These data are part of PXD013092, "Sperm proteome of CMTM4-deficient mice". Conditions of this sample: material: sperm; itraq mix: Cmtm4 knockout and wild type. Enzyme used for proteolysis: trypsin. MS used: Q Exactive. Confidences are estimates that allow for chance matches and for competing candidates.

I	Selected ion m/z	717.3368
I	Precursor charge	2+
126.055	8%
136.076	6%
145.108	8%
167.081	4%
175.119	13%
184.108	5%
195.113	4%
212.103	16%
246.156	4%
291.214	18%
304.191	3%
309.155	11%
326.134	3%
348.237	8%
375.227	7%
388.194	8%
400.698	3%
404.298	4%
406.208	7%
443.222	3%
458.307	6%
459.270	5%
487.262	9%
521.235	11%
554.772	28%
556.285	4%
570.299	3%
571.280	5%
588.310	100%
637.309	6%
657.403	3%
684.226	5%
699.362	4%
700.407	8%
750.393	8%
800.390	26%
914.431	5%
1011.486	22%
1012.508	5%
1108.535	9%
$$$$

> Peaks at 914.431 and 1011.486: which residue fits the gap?
The interval measures 97.055 and matches proline (P), residue mass 97.053.

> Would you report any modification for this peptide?
Yes, it bears acetylation on the N-terminus.

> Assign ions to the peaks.
175.12 is y1 | 184.11 is int. PN-CO | 195.11 is int. PP | 212.10 is int. PN | 309.16 is int. PPN | 326.13 is b3 | 400.70 is y7^2 | 406.21 is int. PPPN | 521.24 is int. PPNPD | 554.77 is y10^2 | 570.30 is y5-H2O | 571.28 is y5-NH3 | 588.31 is y5 | 800.39 is y7 | 914.43 is y8 | 1011.49 is y9 | 1108.54 is y10

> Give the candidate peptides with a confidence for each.
[+42.0106]-GEPPPNPDPSQTR
Posterior probability: 99%